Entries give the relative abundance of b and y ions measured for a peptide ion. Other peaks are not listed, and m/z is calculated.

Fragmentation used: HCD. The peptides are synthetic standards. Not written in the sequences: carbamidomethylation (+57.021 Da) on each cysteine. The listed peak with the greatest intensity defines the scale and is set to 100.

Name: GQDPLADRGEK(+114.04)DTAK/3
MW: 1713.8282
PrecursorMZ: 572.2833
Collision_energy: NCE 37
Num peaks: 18
147.11 25 y1
186.09 37 b2
218.15 16 y2
301.11 12 b3
319.20 24 y3
434.22 7 y4
509.77 8 y8^2+
567.28 7 y9^2+
602.80 31 y10^2+
659.34 23 y11^2+
676.36 6 y5
707.87 100 y12^2+
765.38 19 y13^2+
862.43 4 y7
1018.53 4 y8
1133.55 3 y9
1204.59 7 y10
1317.68 3 y11

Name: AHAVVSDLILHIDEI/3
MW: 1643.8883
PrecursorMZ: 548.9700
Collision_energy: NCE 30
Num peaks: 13
132.10 98 y1
209.10 91 b2
280.14 70 b3
379.21 63 b4
478.28 44 b5
680.34 100 b7
692.88 45 b13^2+
739.40 43 y6
757.40 76 b14^2+
793.42 68 b8
852.48 37 y7
906.50 17 b9
1019.59 24 b10

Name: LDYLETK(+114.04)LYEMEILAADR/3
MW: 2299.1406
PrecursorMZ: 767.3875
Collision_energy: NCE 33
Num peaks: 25
175.12 30 y1
229.12 25 b2
273.16 2 y5^2+
290.15 7 y2
361.18 26 y3
392.18 37 b3
432.22 79 y4
505.27 4 b4
545.30 100 y5
634.31 7 b5
658.39 60 y6
691.85 3 b10^2+
735.36 5 b6
783.40 5 y12^2+
787.43 47 y7
833.93 3 y13^2+
878.43 5 b13^2+
918.47 44 y8
977.49 6 b7
1047.51 35 y9
1090.58 6 b8
1210.58 32 y10
1253.64 5 b9
1323.66 18 y11
1382.68 3 b10

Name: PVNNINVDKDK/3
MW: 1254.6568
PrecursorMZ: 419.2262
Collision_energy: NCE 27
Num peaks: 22
147.11 6 y1
195.62 3 y3^2+
197.13 13 b2
253.13 1 y4^2+
262.14 12 y2
302.67 7 y5^2+
311.17 16 b3
359.69 5 y6^2+
390.23 14 y3
416.23 5 y7^2+
425.21 100 b4
473.25 6 y8^2+
505.26 44 y4
530.28 22 y9^2+
538.30 20 b5
555.28 4 b10^2+
579.81 20 y10^2+
604.33 33 y5
652.34 9 b6
718.37 43 y6
831.46 4 y7
945.50 3 y8